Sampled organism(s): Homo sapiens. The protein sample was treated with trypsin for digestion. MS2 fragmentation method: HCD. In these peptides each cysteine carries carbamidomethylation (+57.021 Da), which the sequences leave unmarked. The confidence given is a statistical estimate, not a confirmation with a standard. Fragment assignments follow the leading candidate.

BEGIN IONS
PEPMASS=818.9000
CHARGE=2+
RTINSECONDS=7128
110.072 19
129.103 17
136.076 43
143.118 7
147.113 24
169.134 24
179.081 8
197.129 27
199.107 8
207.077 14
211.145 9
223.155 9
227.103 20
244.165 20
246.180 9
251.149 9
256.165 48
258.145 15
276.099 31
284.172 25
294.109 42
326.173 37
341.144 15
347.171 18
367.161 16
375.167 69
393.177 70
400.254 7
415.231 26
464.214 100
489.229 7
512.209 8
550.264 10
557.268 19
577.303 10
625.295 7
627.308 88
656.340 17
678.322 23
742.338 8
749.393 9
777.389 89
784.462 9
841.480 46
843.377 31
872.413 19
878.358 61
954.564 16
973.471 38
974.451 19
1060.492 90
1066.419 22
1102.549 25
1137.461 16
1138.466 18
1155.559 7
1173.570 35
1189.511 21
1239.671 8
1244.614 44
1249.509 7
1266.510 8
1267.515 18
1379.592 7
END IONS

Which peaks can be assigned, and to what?
147.11 [y1 +K]; 284.17 [y2 +H]; 557.27 [y5 +GTD]; 656.34 [y6 +V]; 872.41 [y8 +SE]; 1060.49 [y10 +ST]; 1173.57 [y11 +I]; 1244.61 [y12 +A]; 207.08 [b1 +(+43.01)-Y]; 294.11 [b2 +S]; 393.18 [b3 +V]; 464.21 [b4 +A]; 577.30 [b5 +I]; 129.10 [y1-H2O]; 1155.56 [y11-H2O]; 276.10 [b2-H2O]; 375.17 [b3-H2O]; 179.08 [a1]; 258.15 [int. SVA]; 110.07 [H immonium]; 136.08 [Y immonium]

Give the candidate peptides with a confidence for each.
1. (+43.01)-YSVAISTSEVGTDHK - highly likely

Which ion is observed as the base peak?
m/z 464.214 represents b4, namely the first 4 residues (YSVA), charge 1+.